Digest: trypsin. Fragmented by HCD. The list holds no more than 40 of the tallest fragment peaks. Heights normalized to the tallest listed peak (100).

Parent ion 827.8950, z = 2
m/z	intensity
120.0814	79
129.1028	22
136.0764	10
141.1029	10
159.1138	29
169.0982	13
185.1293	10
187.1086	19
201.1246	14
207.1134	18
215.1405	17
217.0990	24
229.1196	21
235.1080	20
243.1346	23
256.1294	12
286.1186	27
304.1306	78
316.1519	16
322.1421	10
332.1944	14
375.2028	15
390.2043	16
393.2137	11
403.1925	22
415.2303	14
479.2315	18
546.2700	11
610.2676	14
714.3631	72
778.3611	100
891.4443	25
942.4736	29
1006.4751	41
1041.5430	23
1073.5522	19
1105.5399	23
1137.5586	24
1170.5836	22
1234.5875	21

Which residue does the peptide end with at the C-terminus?
The residue is lysine (K).

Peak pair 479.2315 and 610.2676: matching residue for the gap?
Difference 131.0361, in line with methionine (M) (residue mass 131.0405).

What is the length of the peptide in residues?
Residues: 15.

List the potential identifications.
1. FSSVEVDLPAMM(+15.99)GQK - fairly confident

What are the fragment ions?
332.1944 y3+; 479.2315 y4+; 610.2676 y5+; 778.3611 y7+; 891.4443 y8+; 1006.4751 y9+; 1105.5399 y10+; 1234.5875 y11+; 235.1080 b2+; 322.1421 b3+; 129.1028 y1-H2O+; 415.2303 y4-CH4SO+; 546.2700 y5-CH4SO+; 714.3631 y7-CH4SO+; 942.4736 y9-CH4SO+; 1041.5430 y10-CH4SO+; 1170.5836 y11-CH4SO+; 217.0990 b2-H2O+; 304.1306 b3-H2O+; 207.1134 a2+; 141.1029 internal-PA-CO; 159.1138 internal-SV-CO; 169.0982 internal-PA; 187.1086 internal-SV; 201.1246 internal-VE-CO; 229.1196 internal-VE; 316.1519 internal-SVE; 120.0814 immonium F

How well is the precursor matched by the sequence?
Error +0.7 ppm vs. calculated m/z 827.8944.